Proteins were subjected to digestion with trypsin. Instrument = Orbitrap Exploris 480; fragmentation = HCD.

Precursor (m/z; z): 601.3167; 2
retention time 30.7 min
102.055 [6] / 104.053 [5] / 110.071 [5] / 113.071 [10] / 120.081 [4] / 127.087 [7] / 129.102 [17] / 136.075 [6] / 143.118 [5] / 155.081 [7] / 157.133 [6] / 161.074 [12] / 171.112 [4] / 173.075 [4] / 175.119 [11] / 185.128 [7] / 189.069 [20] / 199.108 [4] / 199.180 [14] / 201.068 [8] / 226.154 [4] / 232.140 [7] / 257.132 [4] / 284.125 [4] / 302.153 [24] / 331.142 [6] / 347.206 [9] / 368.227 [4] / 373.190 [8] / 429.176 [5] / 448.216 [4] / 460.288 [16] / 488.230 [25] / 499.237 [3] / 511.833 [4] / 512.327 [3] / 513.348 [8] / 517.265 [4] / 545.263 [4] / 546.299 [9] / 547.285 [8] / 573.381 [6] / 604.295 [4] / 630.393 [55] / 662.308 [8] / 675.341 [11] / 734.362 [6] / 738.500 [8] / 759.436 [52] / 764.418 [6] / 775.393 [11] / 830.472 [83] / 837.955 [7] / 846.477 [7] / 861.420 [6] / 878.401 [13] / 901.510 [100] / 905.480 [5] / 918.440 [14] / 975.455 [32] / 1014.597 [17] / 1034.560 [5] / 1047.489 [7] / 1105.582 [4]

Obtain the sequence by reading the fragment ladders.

The precursor ion at m/z 601.3167 carries charge 2+, so its neutral mass is 1200.619 Da.

Stepping through the y ions from the C-terminus, beginning from water plus a proton (19.018):
y1 175.119: +156.101 = R
y2 232.140: +57.021 = G
y4 448.216: +216.076 = a gap that could be C + L/I, or D + T, or E + S
y5 547.285: +99.069 = V
y6 662.308: +115.023 = D
y7 775.393: +113.085 = L/I
y8 878.401: +103.008 = C
y9 975.455: +97.054 = P
From the end of the y ladder to the whole peptide (MH+): 226.17 = perhaps L/I + L/I

What the steps support is [gap 226.17]PCLDV[gap 216.076]GR; they leave the rest open. Read L as L or I.

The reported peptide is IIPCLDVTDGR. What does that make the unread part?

Gap 226.17 -> II (226.168)
Gap 216.076 -> TD (216.075)
The peptide's calculated mass is 1200.617 Da.

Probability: 0.99
Annotated peaks: 175.119 [y1], 199.180 [a2], 232.140 [y2], 448.216 [y4], 488.230 [y9²⁺], 547.285 [y5], 662.308 [y6], 775.393 [y7], 878.401 [y8], 975.455 [y9]
Probably mixed in: GMIAAEGILTAR (2+, m/z 601.83): 189.069 [b2], 302.153 [b3], 347.206 [y3], 373.190 [b4], 460.288 [y4], 630.393 [y6], 759.436 [y7], 830.472 [y8], 901.510 [y9], 1014.597 [y10]